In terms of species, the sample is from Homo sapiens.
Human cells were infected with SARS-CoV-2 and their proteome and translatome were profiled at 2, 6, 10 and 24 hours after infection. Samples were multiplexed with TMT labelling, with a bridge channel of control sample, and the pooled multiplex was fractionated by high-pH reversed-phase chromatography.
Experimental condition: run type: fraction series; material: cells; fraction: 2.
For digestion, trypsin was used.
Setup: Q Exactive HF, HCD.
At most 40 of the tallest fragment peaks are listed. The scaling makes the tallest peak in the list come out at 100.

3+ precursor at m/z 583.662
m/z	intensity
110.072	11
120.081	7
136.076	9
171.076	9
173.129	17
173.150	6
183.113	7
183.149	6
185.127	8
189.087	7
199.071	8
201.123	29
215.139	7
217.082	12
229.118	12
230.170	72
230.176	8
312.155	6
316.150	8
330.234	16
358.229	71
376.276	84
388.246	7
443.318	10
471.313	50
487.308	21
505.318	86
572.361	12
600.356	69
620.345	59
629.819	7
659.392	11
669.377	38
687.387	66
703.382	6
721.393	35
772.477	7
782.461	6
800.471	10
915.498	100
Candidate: [+229.1629]-QLESLDLTDEK[+229.1629], confident
Mods: a TMT 6/10/11-plex tag on the N-terminus and a TMT 6/10/11-plex tag on K11; Formula: C70[13C]8H131N15[15N]2O27; Monoisotopic mass: 1747.9609 Da; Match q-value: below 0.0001
Peaks accounted for: {"b6": 915.50, "y2": 505.32, "y1": 376.28, "whole tag": 230.17, "b1": 358.23, "b3": 600.36, "b4": 687.39, "y3": 620.35, "b2": 471.31, "b4-H2O": 669.38, "y4": 721.39, "int. SL": 201.12, "y2-H2O": 487.31, "int. SL-CO": 173.13, "a1": 330.23, "int. ES": 217.08, "a3": 572.36, "int. LD": 229.12, "a4": 659.39, "a2": 443.32, "b5": 800.47, "int. ES-H2O": 199.07, "int. SLD": 316.15, "int. SL-H2O": 183.11, "int. ES-CO": 189.09, "a5": 772.48, "int. LT": 215.14, "b5-H2O": 782.46, "y4-H2O": 703.38}